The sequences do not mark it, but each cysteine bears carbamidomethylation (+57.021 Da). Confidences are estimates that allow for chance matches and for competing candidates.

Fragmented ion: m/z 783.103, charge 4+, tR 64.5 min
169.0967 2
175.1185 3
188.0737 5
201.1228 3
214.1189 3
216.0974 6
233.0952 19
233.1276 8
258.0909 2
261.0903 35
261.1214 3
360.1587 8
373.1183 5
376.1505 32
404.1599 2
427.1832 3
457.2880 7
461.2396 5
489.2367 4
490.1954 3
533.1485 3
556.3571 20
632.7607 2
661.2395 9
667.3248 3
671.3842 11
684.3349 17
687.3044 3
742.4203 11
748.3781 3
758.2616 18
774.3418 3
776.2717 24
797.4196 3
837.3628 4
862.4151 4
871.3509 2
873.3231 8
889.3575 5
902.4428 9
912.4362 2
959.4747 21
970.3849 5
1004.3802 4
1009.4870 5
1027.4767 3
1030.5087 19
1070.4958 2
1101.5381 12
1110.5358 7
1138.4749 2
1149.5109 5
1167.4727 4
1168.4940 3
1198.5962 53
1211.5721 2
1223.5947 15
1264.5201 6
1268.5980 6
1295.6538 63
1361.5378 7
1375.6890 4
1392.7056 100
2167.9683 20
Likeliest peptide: MEVNPYDLPCDCKDPPPAAGCADVGRPK - 0.99
Molecular formula: C131H205N37O44S4; Intensity explained: 74%; Bonds covered: 14 of 27; Observed mass: 3128.383 Da
Explained peaks: 169.10 is int. PA; 214.12 is int. VN; 233.10 is a2; 233.13 is int. PY-CO; 258.09 is int. PC; 261.09 is b2; 261.12 is int. PY; 360.16 is b3; 373.12 is int. PCD; 376.15 is int. PYD; 404.16 is int. DCK; 457.29 is y4; 489.24 is int. PYDL; 490.20 is int. NPYD; 533.15 is int. PCDC; 556.36 is y5; 661.24 is int. PCDCK; 671.38 is y6; 742.42 is y7; 776.27 is int. PCDCKD; 902.44 is y8; 959.47 is y9; 1030.51 is y10; 1101.54 is y11; 1198.60 is y12; 1295.65 is y13; 1375.69 is y14-NH3; 1392.71 is y14; 2167.97 is y20

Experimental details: Experimental condition: organism: Cuerna striata; material: spermatostyles (pooled from several males); extract: SDS-PAGE gel slice, in-gel tryptic digest; fraction: gel slice 2. Cleaved with trypsin. The peptides were measured on Orbitrap Fusion Lumos.